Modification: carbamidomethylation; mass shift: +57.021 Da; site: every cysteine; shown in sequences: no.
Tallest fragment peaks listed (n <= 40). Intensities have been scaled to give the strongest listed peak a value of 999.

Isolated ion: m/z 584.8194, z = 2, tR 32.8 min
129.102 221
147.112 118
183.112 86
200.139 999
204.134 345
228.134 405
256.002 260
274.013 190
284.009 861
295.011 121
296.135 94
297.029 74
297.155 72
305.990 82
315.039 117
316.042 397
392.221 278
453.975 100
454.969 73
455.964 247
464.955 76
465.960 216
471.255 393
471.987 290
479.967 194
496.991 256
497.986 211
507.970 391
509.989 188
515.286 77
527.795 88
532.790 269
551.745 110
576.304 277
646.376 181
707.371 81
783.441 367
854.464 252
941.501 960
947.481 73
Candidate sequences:
- NLSAHIESLGK (confident)
Modified residues: none
Molecular formula: C50H85N15O17
Error: -0.5 ppm
Backbone bonds with an ion: 7 of 10
Protein: Zinc finger protein AEBP2 (AEBP2, Q6ZN18)
Protein's organism: Homo sapiens
Order taken from the database: I6-L9
Peak annotations: 200.139 a2; 941.501 y9; 228.134 b2; 471.255 y9^2; 783.441 y7; 204.134 y2; 392.221 y7^2; 576.304 precursor-NH3^2; 854.464 y8; 129.102 y1-H2O; 646.376 y6; 147.112 y1; 296.135 int SAH; 527.795 y10^2; 515.286 y5-H2O; 947.481 b9-H2O; 297.155 b3-H2O

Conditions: Sample from Homo sapiens. These are HCD spectra.